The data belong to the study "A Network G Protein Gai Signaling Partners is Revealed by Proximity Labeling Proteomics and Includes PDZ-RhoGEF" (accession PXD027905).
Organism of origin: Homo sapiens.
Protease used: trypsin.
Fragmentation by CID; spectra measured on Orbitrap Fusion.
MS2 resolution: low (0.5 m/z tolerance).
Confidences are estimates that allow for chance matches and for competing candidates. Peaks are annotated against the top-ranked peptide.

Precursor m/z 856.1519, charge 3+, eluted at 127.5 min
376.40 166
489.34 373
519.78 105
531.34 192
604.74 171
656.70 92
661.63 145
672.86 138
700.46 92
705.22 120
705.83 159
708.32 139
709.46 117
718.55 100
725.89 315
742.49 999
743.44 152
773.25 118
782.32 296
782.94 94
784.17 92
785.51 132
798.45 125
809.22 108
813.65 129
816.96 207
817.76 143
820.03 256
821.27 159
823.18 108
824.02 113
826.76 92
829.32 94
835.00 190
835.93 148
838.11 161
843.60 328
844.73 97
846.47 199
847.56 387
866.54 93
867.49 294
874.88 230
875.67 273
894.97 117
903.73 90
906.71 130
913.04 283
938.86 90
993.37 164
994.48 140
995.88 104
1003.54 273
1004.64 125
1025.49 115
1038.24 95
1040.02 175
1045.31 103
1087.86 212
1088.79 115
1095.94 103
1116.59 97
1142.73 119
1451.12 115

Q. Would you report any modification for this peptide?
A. Yes - a TMT 6/10/11-plex tag on the N-terminus, a TMT 6/10/11-plex tag on K3, carbamidomethylation on C10 and a TMT 6/10/11-plex tag on K16.

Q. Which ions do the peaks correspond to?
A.
- 376.40: y1 +K(+229.16)
- 489.34: y2 +I
- 742.49: y5 +PGV
- 843.60: y6 +T
- 1003.54: y7 +C(+57.02)
- 1116.59: y8 +L
- 875.67: y13++
- 531.34: b5++
- 661.63: b7++ +FI
- 725.89: b8++ +E
- 913.04: b11++ +LC(+57.02)T
- 1040.02: b14++ +PGV
- 743.44: y5 isotope
- 844.73: y6 isotope
- 1004.64: y7 isotope

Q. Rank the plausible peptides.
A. (+229.16)-TEK(+229.16)EDFIELC(+57.02)TPGVIK(+229.16)
How sure: 99%

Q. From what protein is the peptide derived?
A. Glucocorticoid receptor (NR3C1, P04150), residues 278 to 293.

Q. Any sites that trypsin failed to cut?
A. 1: after K3.

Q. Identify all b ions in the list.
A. b5, b7, b8, b11 and b14.